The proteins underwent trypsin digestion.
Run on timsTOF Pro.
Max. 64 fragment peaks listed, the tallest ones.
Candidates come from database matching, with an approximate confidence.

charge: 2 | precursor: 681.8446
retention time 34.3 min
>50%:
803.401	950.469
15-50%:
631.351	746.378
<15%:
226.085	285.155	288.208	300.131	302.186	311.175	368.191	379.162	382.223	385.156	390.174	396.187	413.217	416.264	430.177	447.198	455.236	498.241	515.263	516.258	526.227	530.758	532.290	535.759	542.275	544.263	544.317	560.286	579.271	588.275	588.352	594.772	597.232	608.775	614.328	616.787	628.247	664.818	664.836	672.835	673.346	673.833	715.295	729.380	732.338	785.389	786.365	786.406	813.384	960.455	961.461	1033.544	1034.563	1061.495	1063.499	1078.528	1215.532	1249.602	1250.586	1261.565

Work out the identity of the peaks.
285.155	b3
288.208	y2
300.131	internal GNQ
396.187	b4-NH3
413.217	b4
416.264	y3
447.198	internal GNQF
530.758	y9-H2O++
532.290	a5
542.275	b5-H2O
544.317	y4
560.286	b5
588.275	y10-NH3++
614.328	y5-NH3
616.787	y11-NH3++
631.351	y5
672.835	precursor-H2O++
715.295	b7-NH3
732.338	b7
746.378	y6
785.389	y7-H2O
786.365	y7-NH3
803.401	y7
950.469	y8
1061.495	y9-NH3
1078.528	y9
1249.602	y11

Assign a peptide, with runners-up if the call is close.
1. LGNQFGDSQQLR [very high, 99%]